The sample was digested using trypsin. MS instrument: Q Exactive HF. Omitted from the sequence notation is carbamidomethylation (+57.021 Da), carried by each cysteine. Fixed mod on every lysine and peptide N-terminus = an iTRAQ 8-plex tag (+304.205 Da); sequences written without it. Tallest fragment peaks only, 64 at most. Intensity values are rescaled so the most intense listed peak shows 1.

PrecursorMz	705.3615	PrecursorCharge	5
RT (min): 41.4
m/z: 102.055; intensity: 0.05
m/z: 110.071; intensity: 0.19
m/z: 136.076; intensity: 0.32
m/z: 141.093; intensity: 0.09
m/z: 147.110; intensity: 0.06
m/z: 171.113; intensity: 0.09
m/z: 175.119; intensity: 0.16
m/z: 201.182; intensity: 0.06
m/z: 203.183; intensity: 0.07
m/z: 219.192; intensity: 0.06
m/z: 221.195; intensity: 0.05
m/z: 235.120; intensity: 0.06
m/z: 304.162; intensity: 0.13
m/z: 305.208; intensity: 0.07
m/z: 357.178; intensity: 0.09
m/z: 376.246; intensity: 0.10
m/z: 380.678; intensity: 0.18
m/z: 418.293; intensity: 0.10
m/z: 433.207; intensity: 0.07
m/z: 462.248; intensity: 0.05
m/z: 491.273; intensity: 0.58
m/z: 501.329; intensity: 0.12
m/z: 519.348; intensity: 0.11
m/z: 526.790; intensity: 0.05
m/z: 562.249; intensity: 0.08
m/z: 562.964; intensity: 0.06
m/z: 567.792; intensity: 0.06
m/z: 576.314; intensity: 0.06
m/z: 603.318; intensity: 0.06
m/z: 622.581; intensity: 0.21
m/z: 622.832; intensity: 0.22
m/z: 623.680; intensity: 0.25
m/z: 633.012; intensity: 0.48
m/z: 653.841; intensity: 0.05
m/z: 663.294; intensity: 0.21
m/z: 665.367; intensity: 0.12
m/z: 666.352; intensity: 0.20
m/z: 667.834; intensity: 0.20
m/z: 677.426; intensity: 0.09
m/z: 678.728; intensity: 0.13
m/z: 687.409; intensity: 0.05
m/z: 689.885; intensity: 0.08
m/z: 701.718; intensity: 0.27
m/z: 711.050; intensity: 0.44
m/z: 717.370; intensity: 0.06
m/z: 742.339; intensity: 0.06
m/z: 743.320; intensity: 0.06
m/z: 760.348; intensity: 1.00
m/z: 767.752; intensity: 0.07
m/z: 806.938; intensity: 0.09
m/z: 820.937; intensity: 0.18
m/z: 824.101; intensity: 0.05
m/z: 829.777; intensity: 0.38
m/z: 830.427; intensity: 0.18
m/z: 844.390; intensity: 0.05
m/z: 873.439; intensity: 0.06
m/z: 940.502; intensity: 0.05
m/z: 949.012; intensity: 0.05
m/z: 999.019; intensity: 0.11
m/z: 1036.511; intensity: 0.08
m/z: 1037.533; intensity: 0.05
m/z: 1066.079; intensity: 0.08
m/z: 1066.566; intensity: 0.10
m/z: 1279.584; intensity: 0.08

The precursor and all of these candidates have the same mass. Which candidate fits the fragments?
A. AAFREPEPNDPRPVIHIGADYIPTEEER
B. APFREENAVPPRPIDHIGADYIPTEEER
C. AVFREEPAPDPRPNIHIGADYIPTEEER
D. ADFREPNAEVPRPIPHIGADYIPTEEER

D, namely ADFREPNAEVPRPIPHIGADYIPTEEER. b and y ion matches: 16 for A, 17 for B, 16 for C and 25 for D.

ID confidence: 99%
Annotation:
m/z 760.348: y6
m/z 491.273: b2
m/z 633.012: b14(3+)
m/z 711.050: b16(3+)
m/z 829.777: b20(3+)
m/z 136.076: Y immonium
m/z 663.294: y5
m/z 667.834: b9(2+)
m/z 110.071: H immonium
m/z 380.678: y6(2+)
m/z 175.119: y1
m/z 304.162: y2
m/z 665.367: b15(3+)
m/z 376.246: b1
m/z 171.113: internal-IG
m/z 357.178: internal-IGAD
m/z 1279.584: y11
m/z 1066.079: b16(2+)
m/z 562.249: y4
m/z 1036.511: y8
m/z 433.207: y3
m/z 767.752: b18(3+)
m/z 743.320: y6-NH3
m/z 873.439: y7
m/z 562.964: b12(3+)
m/z 567.792: b7(2+)
m/z 717.370: b10(2+)
m/z 603.318: b8(2+)
m/z 742.339: y6-H2O
m/z 235.120: internal-PH
m/z 462.248: b5(2+)
m/z 940.502: b14-NH3(2+)
m/z 949.012: b14(2+)
m/z 102.055: E immonium